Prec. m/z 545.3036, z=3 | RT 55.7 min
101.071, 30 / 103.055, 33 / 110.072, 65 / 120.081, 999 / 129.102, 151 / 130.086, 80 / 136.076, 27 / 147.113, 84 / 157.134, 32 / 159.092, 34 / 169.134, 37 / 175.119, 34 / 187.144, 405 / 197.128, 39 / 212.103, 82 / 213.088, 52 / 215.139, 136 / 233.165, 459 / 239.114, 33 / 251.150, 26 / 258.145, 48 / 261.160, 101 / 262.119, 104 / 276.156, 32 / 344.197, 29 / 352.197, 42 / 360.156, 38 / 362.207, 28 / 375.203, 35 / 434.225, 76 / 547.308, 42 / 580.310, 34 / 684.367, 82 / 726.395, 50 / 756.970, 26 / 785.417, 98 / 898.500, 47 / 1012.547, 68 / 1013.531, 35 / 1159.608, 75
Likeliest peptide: FLTIFNLTHISAEK
Estimated probability: 99%
Chemical formula: C77H120N18O21; Calculated monoisotopic mass: 1632.8875 Da; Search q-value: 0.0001; Protein: Genetic suppressor element 1 (GSE1, Q14687); Protein's organism: Homo sapiens; Precursor neutral mass: 1632.889 Da
Identified fragments:
mz,ion
110.072,immonium H
120.081,immonium F
129.102,y1-18
130.086,y1-17
147.113,y1
187.144,int(LT-28)
197.128,int(LT-18)
215.139,int(LT)
233.165,a2
239.114,int(TH)
251.150,int(HI)
258.145,y2-18
261.160,b2
262.119,int(FN)
276.156,y2
344.197,b3-18
352.197,int(LTH)
362.207,b3
375.203,int(IFN)
434.225,y4
547.308,y5
580.310,y10^2
684.367,y6
785.417,y7
898.500,y8
1012.547,y9
1159.608,y10

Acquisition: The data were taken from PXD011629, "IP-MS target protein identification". Recorded for this sample: material: SDS-PAGE gel band of immunoprecipitate; treatment: immunoprecipitation with monoclonal antibody; extract: antibody pull-down, in-gel digest. For digestion, trypsin was used. The peptide ions were fragmented by HCD.